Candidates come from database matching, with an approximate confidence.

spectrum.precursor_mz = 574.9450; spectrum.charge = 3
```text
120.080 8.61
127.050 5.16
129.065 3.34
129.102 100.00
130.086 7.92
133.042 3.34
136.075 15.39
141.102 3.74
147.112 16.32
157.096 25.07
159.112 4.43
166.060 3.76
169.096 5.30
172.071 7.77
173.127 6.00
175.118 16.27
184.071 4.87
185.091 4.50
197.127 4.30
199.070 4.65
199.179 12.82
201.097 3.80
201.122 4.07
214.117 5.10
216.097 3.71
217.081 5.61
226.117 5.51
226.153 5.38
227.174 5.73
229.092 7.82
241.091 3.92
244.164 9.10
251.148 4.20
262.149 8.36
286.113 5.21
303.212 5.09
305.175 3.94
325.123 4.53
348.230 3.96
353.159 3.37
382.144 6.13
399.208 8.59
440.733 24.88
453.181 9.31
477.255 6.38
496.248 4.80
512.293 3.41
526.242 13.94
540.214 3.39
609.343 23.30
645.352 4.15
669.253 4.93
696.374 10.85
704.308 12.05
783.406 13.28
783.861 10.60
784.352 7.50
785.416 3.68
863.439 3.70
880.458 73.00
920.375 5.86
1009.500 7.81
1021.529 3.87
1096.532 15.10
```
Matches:
#1 GVGGGGGGGASEPSSPLHSR	99%
Molecular formula: C69H111N25O27
Theoretical neutral mass: 1721.8081 Da
Mass error: +2.9 ppm
Matched intensity: 62%
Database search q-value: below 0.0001
From protein: SLIT-ROBO Rho GTPase-activating protein 2 (SRGAP2C, A0A671UXZ9)
Position in protein: 992-1011
Precursor neutral mass: 1721.813 Da
Fragment annotation: 129.065 = int(GA), 129.102 = a2, 157.096 = b2, 172.071 = int(GGG), 175.118 = y1, 185.091 = int(PS), 199.070 = int(SE-H2O), 214.117 = b3, 216.097 = int(GAS), 217.081 = int(SE), 229.092 = int(GGGG), 251.148 = int(LH), 262.149 = y2, 305.175 = y5 2+, 399.208 = y3, 440.733 = y8 2+, 496.248 = y9-H2O 2+, 512.293 = y4, 609.343 = y5, 696.374 = y6, 783.406 = y7, 783.861 = y18 2+, 863.439 = y8-NH3, 880.458 = y8, 1009.500 = y9, 1096.532 = y10

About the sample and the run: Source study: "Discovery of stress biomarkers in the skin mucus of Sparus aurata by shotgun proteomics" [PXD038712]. The sample was sourced from Sparus aurata. Recorded for this sample: material: skin mucus; treatment: hypoxia. The proteins had been digested by trypsin. Spectrometer: Q Exactive.